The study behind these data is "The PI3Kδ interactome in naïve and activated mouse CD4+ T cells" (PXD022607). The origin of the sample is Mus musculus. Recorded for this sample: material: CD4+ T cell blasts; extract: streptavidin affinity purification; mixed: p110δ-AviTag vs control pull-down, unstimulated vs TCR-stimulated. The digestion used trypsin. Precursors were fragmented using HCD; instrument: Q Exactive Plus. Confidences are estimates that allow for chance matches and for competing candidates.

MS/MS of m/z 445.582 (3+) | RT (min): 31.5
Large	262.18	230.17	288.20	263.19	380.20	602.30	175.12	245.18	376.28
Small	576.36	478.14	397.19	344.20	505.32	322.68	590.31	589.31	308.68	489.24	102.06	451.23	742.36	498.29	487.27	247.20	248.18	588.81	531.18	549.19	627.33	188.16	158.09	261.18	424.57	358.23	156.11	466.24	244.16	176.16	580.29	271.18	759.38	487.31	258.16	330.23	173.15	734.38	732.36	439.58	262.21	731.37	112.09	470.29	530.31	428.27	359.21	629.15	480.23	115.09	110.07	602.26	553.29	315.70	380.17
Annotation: [(376.28, "y1 +K(+229.16)"), (505.32, "y2 +E"), (576.36, "y3 +A"), (258.16, "b2++ +(+229.16)-RE"), (322.68, "b3++ +E"), (759.38, "b4 +D"), (380.20, "b4++"), (480.23, "b6++ +AE"), (487.31, "y2-H2O"), (466.24, "y6-H2O++"), (498.29, "b2-NH3"), (627.33, "b3-NH3"), (742.36, "b4-NH3"), (439.58, "precursor-H2O+++"), (102.06, "imm(E)"), (112.09, "imm(R-NH3)"), (230.17, "whole tag")]
Peptide call: (+229.16)-REEDAEK(+229.16), probability 0.99
Modifications: a TMT 6/10/11-plex tag on the N-terminus and a TMT 6/10/11-plex tag on K7
Molecular formula: C50[13C]8H97N13[15N]2O20
Bond coverage: 5 of 6
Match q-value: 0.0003
From protein: Splicing factor U2AF 35 kDa subunit (U2af1, Q9D883)
Location: 119-125
Precursor neutral mass: 1333.724 Da
Order not shown by the fragments: R1-E2